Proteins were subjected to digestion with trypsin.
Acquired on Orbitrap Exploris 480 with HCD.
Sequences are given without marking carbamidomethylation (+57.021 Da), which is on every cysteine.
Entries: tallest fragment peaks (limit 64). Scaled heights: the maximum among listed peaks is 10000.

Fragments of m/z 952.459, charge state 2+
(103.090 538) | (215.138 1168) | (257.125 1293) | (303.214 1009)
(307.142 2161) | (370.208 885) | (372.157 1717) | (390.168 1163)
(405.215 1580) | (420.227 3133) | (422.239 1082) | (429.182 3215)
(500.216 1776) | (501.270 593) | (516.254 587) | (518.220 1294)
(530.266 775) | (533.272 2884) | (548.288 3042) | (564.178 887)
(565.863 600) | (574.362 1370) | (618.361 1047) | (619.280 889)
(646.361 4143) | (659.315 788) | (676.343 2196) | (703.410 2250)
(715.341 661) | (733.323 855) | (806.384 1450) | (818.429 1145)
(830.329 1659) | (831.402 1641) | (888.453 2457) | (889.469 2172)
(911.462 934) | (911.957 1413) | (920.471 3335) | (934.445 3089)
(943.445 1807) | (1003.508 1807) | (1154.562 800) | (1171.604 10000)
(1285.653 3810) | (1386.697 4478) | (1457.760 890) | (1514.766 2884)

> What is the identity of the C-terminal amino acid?
That is lysine (K).

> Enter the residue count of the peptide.
The peptide has 18 residues.

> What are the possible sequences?
EIM[+15.9949]GATNPANADEGTIRK
Confidence: 99%

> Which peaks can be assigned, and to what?
215.138 -> a2; 257.125 -> internal-ANA; 303.214 -> y2; 372.157 -> b3-H2O; 390.168 -> b3; 429.182 -> b4-H2O; 500.216 -> b5-H2O; 518.220 -> b5; 574.362 -> y5; 619.280 -> b6; 703.410 -> y6; 733.323 -> b7; 818.429 -> y7; 831.402 -> y16 2+; 889.469 -> y8; 943.445 -> precursor-H2O 2+; 1003.508 -> y9; 1154.562 -> y11-NH3; 1171.604 -> y11; 1285.653 -> y12; 1386.697 -> y13; 1457.760 -> y14; 1514.766 -> y15